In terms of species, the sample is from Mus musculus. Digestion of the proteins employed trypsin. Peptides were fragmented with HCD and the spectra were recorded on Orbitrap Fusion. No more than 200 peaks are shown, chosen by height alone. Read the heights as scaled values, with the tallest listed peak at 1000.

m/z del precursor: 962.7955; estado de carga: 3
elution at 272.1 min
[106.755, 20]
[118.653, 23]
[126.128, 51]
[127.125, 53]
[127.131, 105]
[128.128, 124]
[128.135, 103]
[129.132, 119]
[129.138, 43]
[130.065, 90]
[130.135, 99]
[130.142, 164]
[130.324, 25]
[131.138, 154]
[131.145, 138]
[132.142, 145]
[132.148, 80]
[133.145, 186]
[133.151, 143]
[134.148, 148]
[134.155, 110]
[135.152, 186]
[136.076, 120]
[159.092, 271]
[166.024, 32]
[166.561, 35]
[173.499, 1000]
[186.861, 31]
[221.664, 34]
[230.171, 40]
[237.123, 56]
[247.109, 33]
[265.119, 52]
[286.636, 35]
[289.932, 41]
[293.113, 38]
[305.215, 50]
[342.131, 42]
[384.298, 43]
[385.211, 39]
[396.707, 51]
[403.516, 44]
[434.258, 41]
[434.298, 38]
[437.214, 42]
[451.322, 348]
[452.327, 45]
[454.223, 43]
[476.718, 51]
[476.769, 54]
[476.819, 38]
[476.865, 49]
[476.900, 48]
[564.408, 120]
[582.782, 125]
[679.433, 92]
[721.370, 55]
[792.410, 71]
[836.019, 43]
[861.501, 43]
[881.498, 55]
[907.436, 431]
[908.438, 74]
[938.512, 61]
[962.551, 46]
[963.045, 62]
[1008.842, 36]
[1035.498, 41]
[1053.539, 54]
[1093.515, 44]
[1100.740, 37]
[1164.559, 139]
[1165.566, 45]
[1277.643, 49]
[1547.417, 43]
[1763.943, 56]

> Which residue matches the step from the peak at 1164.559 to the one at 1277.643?
Peak-to-peak difference 113.084; matches leucine or isoleucine (L/I), residue mass 113.084.

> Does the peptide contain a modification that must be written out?
Yes. What should be reported: a TMTpro tag on the N-terminus and a TMTpro tag on K20.

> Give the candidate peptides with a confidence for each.
(tmtpro)-EESAADWALYTYEDGSDDLK(tmtpro) (almost certain)

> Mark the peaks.
126.128 is tag reporter, 127.125 is tag reporter, 127.131 is tag reporter, 128.128 is tag reporter, 128.135 is tag reporter, 129.132 is tag reporter, 129.138 is tag reporter, 130.135 is tag reporter, 130.142 is tag reporter, 131.138 is tag reporter, 131.145 is tag reporter, 132.142 is tag reporter, 132.148 is tag reporter, 133.145 is tag reporter, 133.151 is tag reporter, 134.148 is tag reporter, 134.155 is tag reporter, 135.152 is tag reporter, 136.076 is immonium Y, 159.092 is immonium W, 237.123 is internal YT-CO, 247.109 is internal YT-H2O, 265.119 is internal YT, 293.113 is internal YE, 305.215 is cleaved tag, 434.258 is b(1), 434.298 is y(1)-NH3, 451.322 is y(1), 452.327 is y(1) isotope, 564.408 is y(2), 679.433 is y(3), 721.370 is b(4), 792.410 is b(5), 881.498 is y(5), 907.436 is b(6), 908.438 is b(6) isotope, 938.512 is y(6), 1053.539 is y(7), 1093.515 is b(7), 1164.559 is b(8), 1165.566 is b(8) isotope, 1277.643 is b(9)

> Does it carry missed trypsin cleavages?
Zero missed sites.

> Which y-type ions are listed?
y1, y2, y3, y5, y6 and y7.

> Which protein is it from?
Drebrin (Dbn1, Q9QXS6), residues 23 to 42.